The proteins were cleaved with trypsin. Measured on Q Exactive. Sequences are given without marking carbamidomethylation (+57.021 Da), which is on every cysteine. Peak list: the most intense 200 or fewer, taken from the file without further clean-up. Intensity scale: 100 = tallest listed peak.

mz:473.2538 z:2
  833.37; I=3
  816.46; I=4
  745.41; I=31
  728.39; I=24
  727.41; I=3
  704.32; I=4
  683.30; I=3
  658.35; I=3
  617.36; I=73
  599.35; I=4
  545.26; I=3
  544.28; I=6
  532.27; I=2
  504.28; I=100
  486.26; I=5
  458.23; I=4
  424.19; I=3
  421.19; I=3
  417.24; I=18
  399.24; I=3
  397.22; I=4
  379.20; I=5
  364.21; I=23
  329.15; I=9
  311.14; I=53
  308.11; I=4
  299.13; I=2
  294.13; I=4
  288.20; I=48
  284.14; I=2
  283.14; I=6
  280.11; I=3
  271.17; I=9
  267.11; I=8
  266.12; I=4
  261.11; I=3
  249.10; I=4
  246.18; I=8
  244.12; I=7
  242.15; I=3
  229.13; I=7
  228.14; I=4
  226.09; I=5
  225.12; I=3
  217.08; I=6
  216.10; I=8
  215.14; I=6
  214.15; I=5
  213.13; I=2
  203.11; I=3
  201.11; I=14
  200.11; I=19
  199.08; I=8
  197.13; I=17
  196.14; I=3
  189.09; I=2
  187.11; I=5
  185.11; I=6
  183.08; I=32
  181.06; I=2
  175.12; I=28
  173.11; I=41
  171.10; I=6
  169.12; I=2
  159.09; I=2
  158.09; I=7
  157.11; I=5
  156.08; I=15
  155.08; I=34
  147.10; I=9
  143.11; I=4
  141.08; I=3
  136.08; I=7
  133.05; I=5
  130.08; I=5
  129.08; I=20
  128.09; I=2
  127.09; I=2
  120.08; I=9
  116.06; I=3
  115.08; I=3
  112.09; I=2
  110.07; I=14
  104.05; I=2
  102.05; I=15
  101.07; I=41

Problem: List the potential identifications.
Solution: EAQLSELR (fairly high); or EAQLSEIR (very low)
These differ only by I and L, which have the same mass.

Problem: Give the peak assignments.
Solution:
mz,ion
175.12,y(1)
288.20,y(2)
417.24,y(3)
504.28,y(4)
617.36,y(5)
745.41,y(6)
816.46,y(7)
329.15,b(3)
158.09,y(1)-17
271.17,y(2)-17
399.24,y(3)-18
486.26,y(4)-18
599.35,y(5)-18
727.41,y(6)-18
728.39,y(6)-17
364.21,y(6)-18^2
311.14,b(3)-18
102.05,a(1)
189.09,int(SE-28)
217.08,int(SE)
242.15,int(QL)
101.07,immonium Q

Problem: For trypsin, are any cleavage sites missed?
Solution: There are none.

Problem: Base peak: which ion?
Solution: mz=504.28; ion=y(4); description=the last 4 residues (SELR), charge 1+

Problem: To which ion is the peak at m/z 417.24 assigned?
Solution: m/z 417.24, ion y(3), the last 3 residues (ELR), charge 1+.

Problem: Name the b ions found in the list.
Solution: b3.